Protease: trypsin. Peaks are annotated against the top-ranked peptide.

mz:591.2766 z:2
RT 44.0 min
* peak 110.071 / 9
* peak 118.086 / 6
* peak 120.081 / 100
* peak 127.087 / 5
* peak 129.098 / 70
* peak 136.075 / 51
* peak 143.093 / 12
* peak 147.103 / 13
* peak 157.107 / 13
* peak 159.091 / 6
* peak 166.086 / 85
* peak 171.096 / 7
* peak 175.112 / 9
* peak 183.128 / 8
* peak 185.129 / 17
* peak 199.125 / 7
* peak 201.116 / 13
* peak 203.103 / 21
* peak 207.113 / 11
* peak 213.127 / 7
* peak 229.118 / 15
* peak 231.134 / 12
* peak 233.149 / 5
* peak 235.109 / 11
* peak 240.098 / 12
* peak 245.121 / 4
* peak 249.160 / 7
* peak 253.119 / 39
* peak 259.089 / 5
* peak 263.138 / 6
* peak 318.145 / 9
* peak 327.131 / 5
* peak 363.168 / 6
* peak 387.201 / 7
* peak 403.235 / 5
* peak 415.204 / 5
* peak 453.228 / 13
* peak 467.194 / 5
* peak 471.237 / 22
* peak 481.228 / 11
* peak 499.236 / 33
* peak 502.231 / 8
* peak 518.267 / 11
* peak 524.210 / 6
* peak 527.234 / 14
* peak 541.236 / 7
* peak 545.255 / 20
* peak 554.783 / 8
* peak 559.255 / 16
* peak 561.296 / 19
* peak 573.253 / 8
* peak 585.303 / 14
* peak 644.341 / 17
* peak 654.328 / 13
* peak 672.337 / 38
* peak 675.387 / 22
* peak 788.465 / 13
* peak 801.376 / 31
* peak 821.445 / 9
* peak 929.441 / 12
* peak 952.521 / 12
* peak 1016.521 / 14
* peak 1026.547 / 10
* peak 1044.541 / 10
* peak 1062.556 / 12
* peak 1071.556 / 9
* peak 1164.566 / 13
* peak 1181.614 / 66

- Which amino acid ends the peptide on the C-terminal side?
  F, phenylalanine.

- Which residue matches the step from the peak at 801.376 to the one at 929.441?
  They sit 128.065 apart, and that matches glutamine (Q) (residue mass 128.059).

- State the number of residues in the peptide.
  The peptide is 11 residues long.

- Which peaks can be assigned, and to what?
  120.081 is imm(F) | 136.075 is imm(Y) | 166.086 is y1 | 235.109 is y2-18 | 253.119 is y2 | 318.145 is int. GPY | 363.168 is y3-18 | 502.231 is b5 | 541.236 is b6-18 | 559.255 is b6 | 585.303 is int. PGPYGI | 644.341 is a7 | 654.328 is b7-18 | 672.337 is b7 | 801.376 is b8 | 929.441 is b9

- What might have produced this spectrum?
  SPGPYGIEQSF, secure

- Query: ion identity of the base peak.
  The ion imm(F) accounts for m/z 120.081: the immonium ion of phenylalanine.

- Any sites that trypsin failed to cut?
  No.

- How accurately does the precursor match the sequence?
  Error in ppm: -1.2 (calculated m/z 591.2773).